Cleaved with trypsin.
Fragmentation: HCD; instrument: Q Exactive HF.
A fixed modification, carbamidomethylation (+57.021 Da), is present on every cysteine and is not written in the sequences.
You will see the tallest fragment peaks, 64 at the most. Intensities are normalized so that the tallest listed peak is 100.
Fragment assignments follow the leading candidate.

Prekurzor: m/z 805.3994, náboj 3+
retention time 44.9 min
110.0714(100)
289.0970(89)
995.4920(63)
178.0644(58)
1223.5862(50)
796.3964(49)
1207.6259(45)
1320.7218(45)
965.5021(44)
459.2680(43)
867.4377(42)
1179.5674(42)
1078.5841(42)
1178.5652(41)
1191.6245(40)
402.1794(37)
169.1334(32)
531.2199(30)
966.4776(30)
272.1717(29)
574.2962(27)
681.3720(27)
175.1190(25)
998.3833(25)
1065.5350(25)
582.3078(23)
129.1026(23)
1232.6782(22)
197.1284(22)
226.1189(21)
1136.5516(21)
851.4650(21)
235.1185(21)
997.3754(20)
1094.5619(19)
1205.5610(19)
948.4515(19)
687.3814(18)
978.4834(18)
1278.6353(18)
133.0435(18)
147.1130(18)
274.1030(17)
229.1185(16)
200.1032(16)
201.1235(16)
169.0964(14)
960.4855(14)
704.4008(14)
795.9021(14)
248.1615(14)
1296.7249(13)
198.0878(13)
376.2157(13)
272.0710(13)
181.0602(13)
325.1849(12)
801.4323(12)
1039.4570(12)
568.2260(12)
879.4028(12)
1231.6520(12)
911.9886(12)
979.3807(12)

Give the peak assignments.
{"y1 +R": 175.1190, "y2 +P": 272.1717, "y4 +YF": 582.3078, "y5 +V": 681.3720, "y6 +D": 796.3964, "y7 +A": 867.4377, "y8 +Q": 995.4920, "y9 +V": 1094.5619, "y10 +P": 1191.6245, "y11 +S": 1278.6353, "b2 +LD": 229.1185, "b8": 879.4028, "b11 +SLG": 1136.5516, "b12 +S": 1223.5862, "y8-NH3": 978.4834, "b12-H2O": 1205.5610, "a2": 201.1235, "internal PVQ": 325.1849, "H immonium": 110.0714}

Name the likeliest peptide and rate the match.
LDDGHLNNSLGSPVQADVYFPR - 99%
Likely co-fragmented peptide: CQLEINFNTLQTK, 2+, precursor 804.91. Ions: y1 147.1130, y2 248.1615, b2 289.0970, b3 402.1794, b4 531.2199, y7 851.4650, y8 965.5021, y9 1078.5841, y10 1207.6259, y11 1320.7218